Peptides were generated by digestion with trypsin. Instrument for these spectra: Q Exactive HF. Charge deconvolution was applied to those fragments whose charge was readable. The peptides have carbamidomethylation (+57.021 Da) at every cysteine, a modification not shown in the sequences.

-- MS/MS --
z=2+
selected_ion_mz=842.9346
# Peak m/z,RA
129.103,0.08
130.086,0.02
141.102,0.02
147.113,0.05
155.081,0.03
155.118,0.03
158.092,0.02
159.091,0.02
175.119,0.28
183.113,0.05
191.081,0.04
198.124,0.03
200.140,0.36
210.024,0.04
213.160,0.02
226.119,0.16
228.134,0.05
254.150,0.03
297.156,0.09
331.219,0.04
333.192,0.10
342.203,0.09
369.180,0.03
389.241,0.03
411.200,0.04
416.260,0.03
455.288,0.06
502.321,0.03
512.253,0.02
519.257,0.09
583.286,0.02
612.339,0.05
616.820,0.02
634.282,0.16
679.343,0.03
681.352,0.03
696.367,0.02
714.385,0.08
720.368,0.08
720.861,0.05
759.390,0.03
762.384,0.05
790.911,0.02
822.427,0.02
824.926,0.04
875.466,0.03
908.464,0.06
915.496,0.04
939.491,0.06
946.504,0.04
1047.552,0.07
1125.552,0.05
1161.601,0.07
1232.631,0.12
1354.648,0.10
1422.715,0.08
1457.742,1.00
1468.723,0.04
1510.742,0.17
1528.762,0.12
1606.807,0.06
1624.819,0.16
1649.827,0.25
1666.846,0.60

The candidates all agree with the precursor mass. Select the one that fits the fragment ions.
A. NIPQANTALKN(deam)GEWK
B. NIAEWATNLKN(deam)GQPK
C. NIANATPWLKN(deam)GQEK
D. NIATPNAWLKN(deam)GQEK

Answer: A

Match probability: 0.99
Peak labels: y1-H2O = 129.103 | y1-NH3 = 130.086 | y1 = 147.113 | immonium W = 159.091 | internal-PQ-CO = 198.124 | a2 = 200.140 | internal-PQ = 226.119 | b2 = 228.134 | internal-PQA = 297.156 | y2 = 333.192 | internal-PQAN = 411.200 | y4 = 519.257 | internal-PQANTA = 583.286 | y11^2 = 616.820 | y5 = 634.282 | y13-H2O^2 = 720.368 | y13-NH3^2 = 720.861 | y6 = 762.384 | y7 = 875.466 | y8 = 946.504 | y9 = 1047.552 | y10 = 1161.601 | y11 = 1232.631 | y13 = 1457.742